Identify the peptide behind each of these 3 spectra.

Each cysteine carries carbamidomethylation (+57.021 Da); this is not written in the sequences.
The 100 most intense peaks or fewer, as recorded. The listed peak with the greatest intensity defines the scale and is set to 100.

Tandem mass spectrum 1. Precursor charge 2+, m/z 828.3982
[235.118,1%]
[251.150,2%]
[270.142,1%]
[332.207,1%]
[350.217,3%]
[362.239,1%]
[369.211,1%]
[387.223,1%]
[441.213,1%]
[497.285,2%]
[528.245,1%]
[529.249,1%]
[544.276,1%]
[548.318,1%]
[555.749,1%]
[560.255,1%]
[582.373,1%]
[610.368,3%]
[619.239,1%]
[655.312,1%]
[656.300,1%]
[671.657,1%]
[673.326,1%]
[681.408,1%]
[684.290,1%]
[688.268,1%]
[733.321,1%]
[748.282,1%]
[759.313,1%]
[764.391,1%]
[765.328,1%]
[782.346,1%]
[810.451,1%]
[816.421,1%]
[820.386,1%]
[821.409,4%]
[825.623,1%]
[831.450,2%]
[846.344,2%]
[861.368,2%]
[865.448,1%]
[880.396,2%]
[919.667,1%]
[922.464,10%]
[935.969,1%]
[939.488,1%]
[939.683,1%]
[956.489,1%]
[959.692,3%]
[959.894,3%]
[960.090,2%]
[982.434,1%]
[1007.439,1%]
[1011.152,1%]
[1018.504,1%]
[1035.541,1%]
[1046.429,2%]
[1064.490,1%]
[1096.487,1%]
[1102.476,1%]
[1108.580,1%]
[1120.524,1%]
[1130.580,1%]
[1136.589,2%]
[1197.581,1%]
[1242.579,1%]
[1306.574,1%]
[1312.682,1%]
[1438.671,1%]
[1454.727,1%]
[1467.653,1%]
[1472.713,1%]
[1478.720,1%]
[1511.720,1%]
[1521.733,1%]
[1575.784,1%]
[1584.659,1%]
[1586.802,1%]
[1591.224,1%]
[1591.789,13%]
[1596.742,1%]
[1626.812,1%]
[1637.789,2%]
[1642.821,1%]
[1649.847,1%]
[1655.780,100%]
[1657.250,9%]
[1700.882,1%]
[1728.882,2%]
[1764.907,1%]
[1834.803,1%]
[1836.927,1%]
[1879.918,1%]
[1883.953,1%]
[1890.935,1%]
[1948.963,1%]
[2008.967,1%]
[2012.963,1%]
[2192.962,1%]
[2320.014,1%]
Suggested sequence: HLVFLAESCASFM(ox)K, probability 90%
Peak identities: y3 441.213, y4 528.245, y6 759.313, y7 846.344, y9 1046.429, y11 1306.574, b2 251.150, b3 350.217, b4 497.285, b5 610.368, b6 681.408, b7 810.451, y7-CH4SO 782.346, y11-CH4SO 1242.579, y13-CH4SO 1454.727, b3-H2O 332.207, a5 582.373, p 1655.780

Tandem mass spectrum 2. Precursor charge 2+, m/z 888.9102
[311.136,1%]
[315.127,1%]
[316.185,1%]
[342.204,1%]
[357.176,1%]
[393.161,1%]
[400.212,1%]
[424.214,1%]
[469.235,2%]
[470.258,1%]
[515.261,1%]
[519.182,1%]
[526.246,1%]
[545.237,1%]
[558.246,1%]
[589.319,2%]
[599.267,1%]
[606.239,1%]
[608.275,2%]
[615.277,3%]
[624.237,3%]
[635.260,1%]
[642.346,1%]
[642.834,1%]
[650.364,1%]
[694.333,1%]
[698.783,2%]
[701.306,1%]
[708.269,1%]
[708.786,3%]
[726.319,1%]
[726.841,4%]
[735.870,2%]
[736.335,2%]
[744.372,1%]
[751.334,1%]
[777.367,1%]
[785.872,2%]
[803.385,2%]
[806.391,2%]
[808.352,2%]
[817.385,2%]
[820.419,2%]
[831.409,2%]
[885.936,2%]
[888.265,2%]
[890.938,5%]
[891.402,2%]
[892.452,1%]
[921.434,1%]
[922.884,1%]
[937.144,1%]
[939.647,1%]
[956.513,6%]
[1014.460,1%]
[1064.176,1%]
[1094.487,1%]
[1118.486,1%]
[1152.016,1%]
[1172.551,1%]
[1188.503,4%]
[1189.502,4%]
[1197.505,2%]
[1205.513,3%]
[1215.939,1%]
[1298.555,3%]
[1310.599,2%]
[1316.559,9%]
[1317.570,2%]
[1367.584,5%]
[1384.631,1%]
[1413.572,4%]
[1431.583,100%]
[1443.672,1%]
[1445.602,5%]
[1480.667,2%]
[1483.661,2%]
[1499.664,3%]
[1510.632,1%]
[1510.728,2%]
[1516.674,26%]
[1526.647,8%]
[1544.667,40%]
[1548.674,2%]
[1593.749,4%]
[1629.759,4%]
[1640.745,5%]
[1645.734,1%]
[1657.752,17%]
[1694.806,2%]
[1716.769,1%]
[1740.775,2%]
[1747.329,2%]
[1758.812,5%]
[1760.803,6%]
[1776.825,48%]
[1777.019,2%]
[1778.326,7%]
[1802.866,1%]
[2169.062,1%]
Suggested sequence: SM(ox)EM(ox)LVEHQAQDILT, probability 90%
Peak identities: y5 589.319, b5 624.237, b10 1188.503, b11 1316.559, b12 1431.583, b13 1544.667, b14 1657.752, y6-H2O 642.346, b11-H2O 1298.555, b12-CH4SO 1367.584, b12-H2O 1413.572, b13-CH4SO 1480.667, b13-H2O 1526.647, b14-CH4SO 1593.749, a13 1516.674, a14 1629.759, internal AQD 315.127, internal LVE 342.204, internal QDI 357.176, internal QDIL 470.258, b10 isotope 1189.502, b11 isotope 1317.570

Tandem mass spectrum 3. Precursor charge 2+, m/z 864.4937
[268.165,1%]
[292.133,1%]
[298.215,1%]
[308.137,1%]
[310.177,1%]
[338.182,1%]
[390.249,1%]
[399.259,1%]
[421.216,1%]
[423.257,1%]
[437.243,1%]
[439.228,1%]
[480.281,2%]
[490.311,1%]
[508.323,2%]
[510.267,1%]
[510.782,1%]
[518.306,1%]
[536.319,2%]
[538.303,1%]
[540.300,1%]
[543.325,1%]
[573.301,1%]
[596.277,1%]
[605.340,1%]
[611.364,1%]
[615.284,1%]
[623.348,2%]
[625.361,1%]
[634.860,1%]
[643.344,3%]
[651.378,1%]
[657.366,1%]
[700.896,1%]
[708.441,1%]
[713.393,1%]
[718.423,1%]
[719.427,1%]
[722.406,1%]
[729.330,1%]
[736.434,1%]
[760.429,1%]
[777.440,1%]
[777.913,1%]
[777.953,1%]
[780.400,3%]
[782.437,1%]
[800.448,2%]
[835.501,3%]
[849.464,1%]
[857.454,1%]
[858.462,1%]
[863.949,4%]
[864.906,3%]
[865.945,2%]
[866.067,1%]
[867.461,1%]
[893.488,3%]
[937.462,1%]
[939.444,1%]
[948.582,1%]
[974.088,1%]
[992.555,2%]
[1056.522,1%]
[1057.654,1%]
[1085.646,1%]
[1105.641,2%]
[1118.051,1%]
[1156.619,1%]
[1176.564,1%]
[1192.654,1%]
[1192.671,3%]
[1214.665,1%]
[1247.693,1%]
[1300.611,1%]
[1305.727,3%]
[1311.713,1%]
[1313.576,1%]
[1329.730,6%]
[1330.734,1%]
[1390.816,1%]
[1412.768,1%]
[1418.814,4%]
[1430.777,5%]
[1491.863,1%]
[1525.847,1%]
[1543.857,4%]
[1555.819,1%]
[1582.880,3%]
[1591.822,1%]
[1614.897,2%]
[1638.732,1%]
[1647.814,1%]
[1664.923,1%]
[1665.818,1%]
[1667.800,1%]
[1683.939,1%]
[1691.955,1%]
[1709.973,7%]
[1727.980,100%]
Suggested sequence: LALTHSLVLHYGLYK, probability 99%
Peak identities: y2 310.177, y3 423.257, y4 480.281, y5 643.344, y6 780.400, y7 893.488, y8 992.555, y9 1105.641, y10 1192.671, y11 1329.730, y12 1430.777, y13 1543.857, y14 1614.897, b3 298.215, b4 399.259, b5 536.319, b6 623.348, b7 736.434, b8 835.501, b9 948.582, b10 1085.646, b10++ 543.325, b12 1305.727, b13 1418.814, y11-H2O 1311.713, y12-H2O 1412.768, y13-H2O 1525.847, b5-H2O 518.306, b6-H2O 605.340, b7-H2O 718.423, b14-H2O++ 782.437, a5 508.323, a7 708.441, a10 1057.654, a13 1390.816, p 1727.980, internal HSL 338.182, internal LTHS 439.228, y11 isotope 1330.734

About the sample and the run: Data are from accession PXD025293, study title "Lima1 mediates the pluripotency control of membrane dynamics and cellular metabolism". The analysed material came from Mus musculus. The study examines the role of Lima1 in mouse embryos and pluripotent stem cells, including its control by the naive pluripotency circuit and its function in membrane blebbing and mitochondrial energetics. This proteomics dataset identifies potential Lima1 interactors by proximity-dependent biotinylation followed by enrichment of biotinylated peptides. Digestion enzyme: trypsin. The instrument in this experiment was timsTOF Pro. Where isotope peaks gave a fragment's charge, it was converted to its singly charged m/z.